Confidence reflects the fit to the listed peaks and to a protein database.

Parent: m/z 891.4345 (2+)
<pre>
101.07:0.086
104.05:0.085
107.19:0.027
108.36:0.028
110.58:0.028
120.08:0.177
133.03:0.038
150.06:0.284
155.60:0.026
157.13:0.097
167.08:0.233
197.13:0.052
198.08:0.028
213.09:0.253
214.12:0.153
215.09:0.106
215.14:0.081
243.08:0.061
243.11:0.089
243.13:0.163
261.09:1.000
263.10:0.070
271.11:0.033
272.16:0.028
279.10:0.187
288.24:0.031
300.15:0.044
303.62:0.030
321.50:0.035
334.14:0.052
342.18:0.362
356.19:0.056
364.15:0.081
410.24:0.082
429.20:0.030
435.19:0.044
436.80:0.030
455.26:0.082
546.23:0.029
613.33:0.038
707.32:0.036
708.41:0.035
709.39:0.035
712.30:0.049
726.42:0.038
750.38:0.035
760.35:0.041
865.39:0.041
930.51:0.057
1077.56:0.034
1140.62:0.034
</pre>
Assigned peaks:
- 150.06: y1 +M
- 279.10: y2 +E
- 214.12: b2 +VN
- 342.18: b3 +Q
- 455.26: b4 +I
- 613.33: b6 +GT
- 726.42: b7 +L
- 261.09: y2-H2O
- 708.41: b7-H2O
- 709.39: b7-NH3
- 197.13: internal-TL-H2O
- 215.14: internal-TL
- 243.11: internal-NQ
- 243.13: internal-IE
- 263.10: internal-FD
- 300.15: internal-DAI
- 334.14: internal-FDA
- 356.19: internal-NQI
- 364.15: internal-TFD
- 435.19: internal-TFDA
- 101.07: immonium Q
- 104.05: immonium M
- 120.08: immonium F
Assignment: VNQIGTLTETFDAIEM (90%)
PTMs: none | Chemical formula: C77H124N18O28S | Calculated monoisotopic mass: 1780.8553 Da | Error: -0.5 ppm | Share of listed intensity explained: 68% | Cleavages seen: 7 of 15 | Protein match: Enolase (eno, P37869) | Location: 340-355 | Residues the ladder does not order: V1-N2, G5-T6, T8-I14

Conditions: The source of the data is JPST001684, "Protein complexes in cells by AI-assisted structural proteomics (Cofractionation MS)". Material from Bacillus subtilis subsp. subtilis str. 168 was analysed. Recorded for this sample: strain: 168. Enzyme: trypsin. Instrument: Q Exactive.